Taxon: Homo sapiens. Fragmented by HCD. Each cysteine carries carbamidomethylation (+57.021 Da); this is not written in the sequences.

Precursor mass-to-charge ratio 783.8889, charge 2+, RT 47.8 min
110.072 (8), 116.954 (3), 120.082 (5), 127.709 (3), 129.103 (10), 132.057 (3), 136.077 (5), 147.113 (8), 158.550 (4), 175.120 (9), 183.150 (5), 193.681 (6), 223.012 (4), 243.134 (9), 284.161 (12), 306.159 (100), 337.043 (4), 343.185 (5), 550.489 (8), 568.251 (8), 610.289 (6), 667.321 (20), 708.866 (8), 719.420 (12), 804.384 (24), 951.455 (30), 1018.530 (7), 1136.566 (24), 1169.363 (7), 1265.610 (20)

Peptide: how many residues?
Number of residues: 13.

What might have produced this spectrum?
TSLEGKFHVFDMR
How sure: 0.99

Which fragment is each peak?
306.159 = y(2)+ | 951.455 = y(7)+ | 1136.566 = y(9)+ | 804.384 = y(6)+ | 1265.610 = y(10)+ | 667.321 = y(5)+ | 284.161 = b(3)-H2O+ | 243.134 = internal-LE | 175.120 = y(1)+ | 110.072 = H immonium | 568.251 = y(4)+ | 120.082 = F immonium

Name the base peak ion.
m/z 306.159 represents y(2)+, namely the last 2 residues (MR), charge 1+.